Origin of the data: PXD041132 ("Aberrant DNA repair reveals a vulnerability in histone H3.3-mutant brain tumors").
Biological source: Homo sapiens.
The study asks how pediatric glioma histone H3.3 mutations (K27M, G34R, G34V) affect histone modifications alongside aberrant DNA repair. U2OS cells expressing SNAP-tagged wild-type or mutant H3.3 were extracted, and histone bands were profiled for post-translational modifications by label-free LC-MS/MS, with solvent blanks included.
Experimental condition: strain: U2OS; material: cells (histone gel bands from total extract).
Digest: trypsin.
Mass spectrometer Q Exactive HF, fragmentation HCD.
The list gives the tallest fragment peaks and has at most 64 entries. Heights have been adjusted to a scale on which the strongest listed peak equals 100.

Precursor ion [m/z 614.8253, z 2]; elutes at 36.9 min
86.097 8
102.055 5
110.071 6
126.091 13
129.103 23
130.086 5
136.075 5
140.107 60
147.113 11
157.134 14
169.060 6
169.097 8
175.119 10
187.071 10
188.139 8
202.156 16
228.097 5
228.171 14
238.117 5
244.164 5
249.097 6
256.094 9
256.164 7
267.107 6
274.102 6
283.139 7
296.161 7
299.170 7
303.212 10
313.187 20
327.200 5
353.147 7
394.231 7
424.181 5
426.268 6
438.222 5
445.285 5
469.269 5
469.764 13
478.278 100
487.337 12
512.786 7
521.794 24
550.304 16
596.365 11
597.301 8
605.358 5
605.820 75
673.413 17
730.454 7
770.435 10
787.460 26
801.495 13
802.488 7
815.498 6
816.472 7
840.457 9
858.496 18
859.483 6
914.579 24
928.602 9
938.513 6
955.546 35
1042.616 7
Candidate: EGSPANWK(prop)RK
Estimated confidence: probable, 90%
PTMs: propionylation on K8
Formula: C54H85N17O16
Cleavages seen: 9 of 9
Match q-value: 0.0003
Protein match: Actin-like protein 6A (ACTL6A, O96019)
Protein positions: 231-240
Protein's organism: Homo sapiens
Order not fixed by the main ion series: none
Interpreted peaks:
86.097 8 ?
102.055 5 a1
110.071 6 ?
126.091 13 ?
129.103 23 y1-H2O
130.086 5 y1-NH3
136.075 5 ?
140.107 60 ?
147.113 11 y1
157.134 14 ?
169.060 6 b2-H2O
169.097 8 internal PA
175.119 10 ?
187.071 10 b2
188.139 8 ?
202.156 16 ?
228.097 5 ?
228.171 14 ?
238.117 5 ?
244.164 5 ?
249.097 6 ?
256.094 9 b3-H2O
256.164 7 ?
267.107 6 ?
274.102 6 b3
283.139 7 internal PAN
296.161 7 ?
299.170 7 ?
303.212 10 y2
313.187 20 ?
327.200 5 ?
353.147 7 b4-H2O
394.231 7 y5^2
424.181 5 b5-H2O
426.268 6 ?
438.222 5 ?
445.285 5 ?
469.269 5 ?
469.764 13 y7-NH3^2
478.278 100 y7^2
487.337 12 y3
512.786 7 y8-H2O^2
521.794 24 y8^2
550.304 16 y9^2
596.365 11 ?
597.301 8 ?
605.358 5 ?
605.820 75 precursor-H2O^2
673.413 17 y4
730.454 7 ?
770.435 10 y5-NH3
787.460 26 y5
801.495 13 ?
802.488 7 ?
815.498 6 ?
816.472 7 ?
840.457 9 ?
858.496 18 y6
859.483 6 ?
914.579 24 ?
928.602 9 ?
938.513 6 y7-NH3
955.546 35 y7
1042.616 7 ?